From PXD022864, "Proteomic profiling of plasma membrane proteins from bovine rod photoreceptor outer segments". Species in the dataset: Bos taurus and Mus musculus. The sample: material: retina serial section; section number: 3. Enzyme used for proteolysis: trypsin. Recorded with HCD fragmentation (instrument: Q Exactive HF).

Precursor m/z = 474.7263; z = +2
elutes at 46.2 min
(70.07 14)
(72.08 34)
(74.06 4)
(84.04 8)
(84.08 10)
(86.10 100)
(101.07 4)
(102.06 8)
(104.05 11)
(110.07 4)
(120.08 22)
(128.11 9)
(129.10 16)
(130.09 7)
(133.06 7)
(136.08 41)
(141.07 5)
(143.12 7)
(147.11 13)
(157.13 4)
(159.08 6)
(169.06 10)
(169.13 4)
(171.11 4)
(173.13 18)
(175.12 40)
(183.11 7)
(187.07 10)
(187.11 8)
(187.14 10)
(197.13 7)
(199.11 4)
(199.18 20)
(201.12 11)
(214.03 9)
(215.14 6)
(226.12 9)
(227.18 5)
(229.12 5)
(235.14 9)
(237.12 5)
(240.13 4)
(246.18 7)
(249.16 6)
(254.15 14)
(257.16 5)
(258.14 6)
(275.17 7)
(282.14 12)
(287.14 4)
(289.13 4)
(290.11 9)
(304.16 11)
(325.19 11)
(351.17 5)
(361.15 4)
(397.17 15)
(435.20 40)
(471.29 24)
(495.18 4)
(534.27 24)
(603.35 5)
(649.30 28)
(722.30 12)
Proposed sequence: EGLDVMER (prob. 99%)
Chemical formula: C38H65N11O15S
Fragment matches: 72.08 immonium V; 84.04 immonium E-H2O; 86.10 immonium L/I; 102.06 a1+; 104.05 immonium M; 143.12 internal-GL-CO; 159.08 a2+; 169.06 b2-H2O+; 171.11 internal-GL; 175.12 y1+; 187.07 b2+; 201.12 internal-LD-CO; 229.12 internal-LD; 282.14 b3-H2O+; 287.14 y2-NH3+; 304.16 y2+; 397.17 b4-H2O+; 435.20 y3+; 534.27 y4+; 649.30 y5+